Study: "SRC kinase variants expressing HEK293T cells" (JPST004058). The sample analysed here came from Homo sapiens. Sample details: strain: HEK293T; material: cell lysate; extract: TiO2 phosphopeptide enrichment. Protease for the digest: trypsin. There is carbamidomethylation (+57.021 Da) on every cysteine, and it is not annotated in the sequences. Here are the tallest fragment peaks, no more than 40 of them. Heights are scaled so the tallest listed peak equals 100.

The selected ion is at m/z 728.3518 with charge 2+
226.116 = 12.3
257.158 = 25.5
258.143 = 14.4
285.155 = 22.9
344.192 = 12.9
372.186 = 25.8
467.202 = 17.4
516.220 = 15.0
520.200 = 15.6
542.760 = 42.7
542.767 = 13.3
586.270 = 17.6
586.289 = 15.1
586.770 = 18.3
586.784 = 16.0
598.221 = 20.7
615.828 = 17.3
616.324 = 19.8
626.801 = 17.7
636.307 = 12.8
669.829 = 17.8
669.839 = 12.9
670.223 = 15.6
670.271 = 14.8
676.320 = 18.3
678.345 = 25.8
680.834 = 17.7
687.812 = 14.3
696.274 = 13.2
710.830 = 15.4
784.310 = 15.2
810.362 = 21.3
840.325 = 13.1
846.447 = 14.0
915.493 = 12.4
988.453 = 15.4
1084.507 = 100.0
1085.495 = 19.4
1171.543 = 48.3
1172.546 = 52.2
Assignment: NAVSPY[Phospho]QQVIEK (low)
Neutral mass: 1454.689 Da
Fragment ions:
257.158	a(3)
258.143	y(2)-H2O
285.155	b(3)
344.192	a(4)
372.186	b(4)
542.760	y(8)²⁺
586.270	y(9)²⁺
586.770	y(9)²⁺ isotope
626.801	y(10)-H2O²⁺
696.274	internal PY[Phospho]QQV
840.325	b(7)
1084.507	y(8)
1171.543	y(9)
1172.546	y(9) isotope